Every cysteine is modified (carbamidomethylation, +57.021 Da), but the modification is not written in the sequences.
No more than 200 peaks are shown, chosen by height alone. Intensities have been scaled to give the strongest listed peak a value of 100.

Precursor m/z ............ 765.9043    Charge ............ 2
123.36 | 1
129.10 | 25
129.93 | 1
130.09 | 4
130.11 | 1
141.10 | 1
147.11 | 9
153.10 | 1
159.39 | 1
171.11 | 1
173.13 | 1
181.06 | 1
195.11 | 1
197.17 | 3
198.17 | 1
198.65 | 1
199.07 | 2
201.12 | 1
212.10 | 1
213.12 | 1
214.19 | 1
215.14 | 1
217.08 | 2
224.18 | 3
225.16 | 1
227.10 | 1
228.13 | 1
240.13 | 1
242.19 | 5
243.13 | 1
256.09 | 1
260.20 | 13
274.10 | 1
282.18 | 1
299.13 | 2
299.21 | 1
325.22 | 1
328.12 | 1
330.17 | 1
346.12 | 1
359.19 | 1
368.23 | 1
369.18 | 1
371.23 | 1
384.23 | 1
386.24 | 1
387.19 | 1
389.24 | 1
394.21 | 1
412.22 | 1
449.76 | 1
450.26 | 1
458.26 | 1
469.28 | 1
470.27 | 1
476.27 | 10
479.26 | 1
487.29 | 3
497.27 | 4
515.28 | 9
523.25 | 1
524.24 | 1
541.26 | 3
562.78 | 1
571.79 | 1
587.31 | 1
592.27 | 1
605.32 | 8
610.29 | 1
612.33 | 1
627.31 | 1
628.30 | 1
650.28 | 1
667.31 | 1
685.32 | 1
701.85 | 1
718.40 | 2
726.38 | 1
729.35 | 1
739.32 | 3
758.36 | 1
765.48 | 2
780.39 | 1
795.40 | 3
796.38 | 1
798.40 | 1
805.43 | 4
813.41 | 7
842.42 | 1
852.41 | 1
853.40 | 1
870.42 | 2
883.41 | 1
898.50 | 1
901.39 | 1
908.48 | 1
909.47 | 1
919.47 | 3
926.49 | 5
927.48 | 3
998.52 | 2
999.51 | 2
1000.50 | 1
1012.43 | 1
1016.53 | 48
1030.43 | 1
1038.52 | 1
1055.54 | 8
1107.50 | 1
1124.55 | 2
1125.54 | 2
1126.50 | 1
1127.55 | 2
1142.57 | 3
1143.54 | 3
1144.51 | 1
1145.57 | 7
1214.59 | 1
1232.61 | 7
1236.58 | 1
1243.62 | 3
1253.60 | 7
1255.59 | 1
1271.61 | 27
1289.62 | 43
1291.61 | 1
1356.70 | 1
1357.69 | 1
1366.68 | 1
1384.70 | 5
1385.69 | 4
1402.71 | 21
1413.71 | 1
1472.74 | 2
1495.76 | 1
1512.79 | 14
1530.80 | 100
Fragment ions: 147.11 -> y1 +K | 260.20 -> y2 +I | 389.24 -> y3 +E | 476.27 -> y4 +S | 605.32 -> y5 +E | 718.40 -> y6 +I | 805.43 -> y7 +S | 919.47 -> y8 +N | 1016.53 -> y9 +P | 1145.57 -> y10 +E | 1232.61 -> y11 +S | 1289.62 -> y12 +G | 1402.71 -> y13 +L | 701.85 -> y13^2+ | 242.19 -> b2 +KL | 299.21 -> b3 +G | 386.24 -> b4 +S | 515.28 -> b5 +E | 612.33 -> b6 +P | 726.38 -> b7 +N | 813.41 -> b8 +S | 926.49 -> b9 +I | 1055.54 -> b10 +E | 1142.57 -> b11 +S | 571.79 -> b11^2+ | 1271.61 -> b12 +E | 1384.70 -> b13 +I | 129.10 -> y1-H2O | 130.09 -> y1-NH3 | 371.23 -> y3-H2O | 458.26 -> y4-H2O | 587.31 -> y5-H2O | 998.52 -> y9-H2O | 999.51 -> y9-NH3 | 1214.59 -> y11-H2O | 224.18 -> b2-H2O | 225.16 -> b2-NH3 | 282.18 -> b3-NH3 | 368.23 -> b4-H2O | 497.27 -> b5-H2O | 795.40 -> b8-H2O | 796.38 -> b8-NH3 | 908.48 -> b9-H2O | 909.47 -> b9-NH3 | 1038.52 -> b10-NH3 | 562.78 -> b11-H2O^2+ | 1253.60 -> b12-H2O | 627.31 -> b12-H2O^2+ | 1366.68 -> b13-H2O | 214.19 -> a2 | 487.29 -> a5 | 898.50 -> a9 | 1243.62 -> a12 | 1356.70 -> a13 | 1530.80 -> prec | 171.11 -> LG internal | 173.13 -> SI-CO internal | 199.07 -> SE-H2O internal | 201.12 -> SI internal | 212.10 -> PN internal | 215.14 -> IE-CO internal | 217.08 -> SE internal | 227.10 -> EP internal | 243.13 -> IE internal | 256.09 -> GSE-H2O internal | 274.10 -> GSE internal | 299.13 -> PNS internal | 328.12 -> ESE-H2O internal | 330.17 -> SIE internal | 346.12 -> ESE internal | 387.19 -> LGSE internal | 412.22 -> PNSI internal | 541.26 -> PNSIE internal | 628.30 -> PNSIES internal | 130.11 -> y1-H2O iso1
Shortlist:
#1 KLGSEPNSIESEIK [99%]
PTMs: none
Theoretical neutral mass: 1529.7937 Da
Backbone bonds with an ion: 13 of 13
Protein match: Nuclear autoantigenic sperm protein (LOC113494711, A0A7E5VL75)
Location: 294-307
Observed mass: 1529.794 Da
Residues whose order the peaks leave open: none

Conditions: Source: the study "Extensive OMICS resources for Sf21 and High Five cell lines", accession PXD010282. The study's record names Spodoptera frugiperda and Trichoplusia ni. The proteins were cleaved with trypsin. The software merged each recognised isotope cluster into one peak at charge 1.